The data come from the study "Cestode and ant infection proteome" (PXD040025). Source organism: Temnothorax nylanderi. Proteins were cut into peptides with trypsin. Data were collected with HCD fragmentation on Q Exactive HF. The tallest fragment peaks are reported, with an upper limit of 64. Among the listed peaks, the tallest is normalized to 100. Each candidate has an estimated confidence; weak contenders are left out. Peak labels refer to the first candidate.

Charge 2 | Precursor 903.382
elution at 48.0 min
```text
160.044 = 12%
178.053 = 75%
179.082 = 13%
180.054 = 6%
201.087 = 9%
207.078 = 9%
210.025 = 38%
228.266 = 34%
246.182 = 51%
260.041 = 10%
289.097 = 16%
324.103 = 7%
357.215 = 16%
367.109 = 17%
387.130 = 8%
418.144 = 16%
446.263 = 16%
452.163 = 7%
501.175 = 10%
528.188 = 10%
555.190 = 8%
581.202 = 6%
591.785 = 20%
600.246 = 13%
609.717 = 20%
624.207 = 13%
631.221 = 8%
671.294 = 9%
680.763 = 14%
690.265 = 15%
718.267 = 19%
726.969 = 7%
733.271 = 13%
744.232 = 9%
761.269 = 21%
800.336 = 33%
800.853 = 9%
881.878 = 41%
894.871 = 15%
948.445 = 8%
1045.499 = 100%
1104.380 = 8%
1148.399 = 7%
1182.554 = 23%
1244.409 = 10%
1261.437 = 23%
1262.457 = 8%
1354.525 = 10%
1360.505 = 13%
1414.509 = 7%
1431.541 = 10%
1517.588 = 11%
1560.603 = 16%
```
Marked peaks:
246.182 y2 +VK
446.263 y4 +AE
948.445 y8
1045.499 y9 +P
1182.554 y10 +H
591.785 y10^2
800.336 y13^2 +C(+57.02)QE
207.078 b1 +(+43.01)-Y
367.109 b2 +C(+57.02)
624.207 b4 +QE
761.269 b5 +H
1261.437 b9
631.221 b9^2
1360.505 b10 +V
680.763 b10^2
1431.541 b11 +A
1560.603 b12 +E
357.215 y3-18
744.232 b5-17
501.175 b7-17^2
1244.409 b9-17
1414.509 b11-17
179.082 a1
733.271 a5
894.871 p-17^2
201.087 internal AE
289.097 internal C(+57.02)Q
600.246 internal PC(+57.02)ENV
Peptide candidates:
#1 (+43.01)-YC(+57.02)QEHPC(+57.02)ENVAEVK (favoured, 80%)
#2 other (outside chance, 20%)
Neutral mass: 1804.749 Da